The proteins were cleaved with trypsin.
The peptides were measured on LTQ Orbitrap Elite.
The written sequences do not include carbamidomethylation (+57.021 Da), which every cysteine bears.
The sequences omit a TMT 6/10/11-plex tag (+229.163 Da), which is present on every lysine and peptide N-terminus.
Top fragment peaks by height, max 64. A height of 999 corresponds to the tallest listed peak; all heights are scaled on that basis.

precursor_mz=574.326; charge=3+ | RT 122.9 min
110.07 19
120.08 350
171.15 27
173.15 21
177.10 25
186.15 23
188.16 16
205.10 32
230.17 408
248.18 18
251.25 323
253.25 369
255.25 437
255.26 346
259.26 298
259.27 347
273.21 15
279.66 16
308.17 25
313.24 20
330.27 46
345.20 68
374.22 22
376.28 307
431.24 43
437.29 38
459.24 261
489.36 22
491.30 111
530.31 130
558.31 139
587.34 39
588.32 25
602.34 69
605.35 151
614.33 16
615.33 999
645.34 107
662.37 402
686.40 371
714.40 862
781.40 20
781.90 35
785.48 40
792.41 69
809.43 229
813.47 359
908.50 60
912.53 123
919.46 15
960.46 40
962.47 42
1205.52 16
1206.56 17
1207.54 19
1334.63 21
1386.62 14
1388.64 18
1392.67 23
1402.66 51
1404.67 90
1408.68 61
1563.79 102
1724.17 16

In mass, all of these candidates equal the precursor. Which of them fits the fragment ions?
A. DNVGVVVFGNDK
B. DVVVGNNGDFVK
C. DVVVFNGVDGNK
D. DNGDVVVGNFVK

Option A: DNVGVVVFGNDK. b and y ion matches: 13 for A, 4 for B, 3 for C and 3 for D.

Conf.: almost certain
Fragment annotation: 376.28 -> y1+ +K, 491.30 -> y2+ +D, 605.35 -> y3+ +N, 662.37 -> y4+ +G, 809.43 -> y5+ +F, 908.50 -> y6+ +V, 345.20 -> b1+ +D, 459.24 -> b2+ +N, 558.31 -> b3+ +V, 615.33 -> b4+ +G, 714.40 -> b5+ +V, 813.47 -> b6+ +V, 912.53 -> b7+ +V, 587.34 -> y3-H2O+, 588.32 -> y3-NH3+, 645.34 -> y4-NH3+, 792.41 -> y5-NH3+, 431.24 -> a2+, 530.31 -> a3+, 686.40 -> a5+, 177.10 -> internal-FG-CO, 205.10 -> internal-FG, 120.08 -> immonium F, 230.17 -> cleaved tag